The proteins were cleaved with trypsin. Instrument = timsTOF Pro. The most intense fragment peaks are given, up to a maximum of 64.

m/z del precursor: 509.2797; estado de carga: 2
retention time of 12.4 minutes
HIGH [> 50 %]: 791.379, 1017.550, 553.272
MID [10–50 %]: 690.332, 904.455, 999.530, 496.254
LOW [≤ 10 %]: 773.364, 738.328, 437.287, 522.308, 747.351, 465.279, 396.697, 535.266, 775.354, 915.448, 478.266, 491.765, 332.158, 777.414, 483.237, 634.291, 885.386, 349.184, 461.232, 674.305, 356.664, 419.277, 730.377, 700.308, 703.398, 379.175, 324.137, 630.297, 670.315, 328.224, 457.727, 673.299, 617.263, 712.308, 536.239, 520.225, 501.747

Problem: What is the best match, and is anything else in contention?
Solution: {"LITHGFSSR": "99%"}

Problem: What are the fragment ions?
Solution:
- b(3), 328.224
- y(3)-NH3, 332.158
- y(3), 349.184
- a(4), 437.287
- b(4), 465.279
- y(4), 496.254
- b(5), 522.308
- y(5)-H2O, 535.266
- y(5)-NH3, 536.239
- y(5), 553.272
- y(6)-NH3, 673.299
- y(6), 690.332
- y(7)-H2O, 773.364
- y(7), 791.379
- y(8), 904.455
- precursor, 1017.550

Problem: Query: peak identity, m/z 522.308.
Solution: m/z 522.308: b(5), the first 5 residues (LITHG), charge 1+.

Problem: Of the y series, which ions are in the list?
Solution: y3, y4, y5, y6, y7 and y8.

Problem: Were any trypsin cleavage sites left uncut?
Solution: Missed cleavages: none.